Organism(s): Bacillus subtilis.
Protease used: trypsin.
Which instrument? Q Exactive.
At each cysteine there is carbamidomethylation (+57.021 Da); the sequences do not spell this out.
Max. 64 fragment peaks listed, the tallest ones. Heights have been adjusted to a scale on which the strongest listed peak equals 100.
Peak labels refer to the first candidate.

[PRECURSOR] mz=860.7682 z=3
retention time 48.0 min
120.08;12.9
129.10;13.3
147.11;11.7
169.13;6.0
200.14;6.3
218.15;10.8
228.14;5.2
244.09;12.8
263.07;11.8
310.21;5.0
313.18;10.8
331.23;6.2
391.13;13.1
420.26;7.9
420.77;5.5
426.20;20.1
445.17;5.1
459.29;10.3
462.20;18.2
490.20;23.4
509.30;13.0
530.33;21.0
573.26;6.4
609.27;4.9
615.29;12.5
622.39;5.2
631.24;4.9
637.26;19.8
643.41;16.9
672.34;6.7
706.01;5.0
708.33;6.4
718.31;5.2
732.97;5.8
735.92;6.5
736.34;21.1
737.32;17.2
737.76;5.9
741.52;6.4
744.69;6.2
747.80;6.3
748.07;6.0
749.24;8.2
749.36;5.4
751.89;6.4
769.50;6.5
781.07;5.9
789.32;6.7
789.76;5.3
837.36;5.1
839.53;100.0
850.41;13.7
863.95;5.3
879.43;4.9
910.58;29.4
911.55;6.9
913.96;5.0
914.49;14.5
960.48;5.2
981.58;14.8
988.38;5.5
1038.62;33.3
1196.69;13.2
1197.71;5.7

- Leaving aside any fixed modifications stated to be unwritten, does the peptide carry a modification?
  Yes (oxidation on M4 and oxidation on M11).

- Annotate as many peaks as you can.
  Imm-F (120.08); y1-H2O (129.10); y1 (147.11); y2-H2O (200.14); y2 (218.15); b3 (244.09); internal PVI (310.21); internal IAQ (313.18); y3 (331.23); b4 (391.13); y8++ (420.26); y4 (459.29); a5 (462.20); b5 (490.20); internal PVIAQ (509.30); y5 (530.33); b6-CH4SO (573.26); a6 (609.27); internal PVIAQI (622.39); b6 (637.26); y6 (643.41); a7 (708.33); b7-H2O (718.31); b7 (736.34); b8 (837.36); y8 (839.53); y20-NH3++ (863.95); y9 (910.58); y21-H2O++ (913.96); y11 (1038.62); y13 (1196.69)

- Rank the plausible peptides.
  GADM[Oxidation]VFVTAGM[Oxidation]GGGTGTGAAPVIAQIAK
Estimated confidence: 0.99

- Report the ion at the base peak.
  m/z 839.53 corresponds to y8, i.e. the last 8 residues (PVIAQIAK), charge 1+.

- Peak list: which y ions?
  y1, y2, y3, y4, y5, y6, y8, y9, y11 and y13.

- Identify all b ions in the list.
  b3, b4, b5, b6, b7 and b8.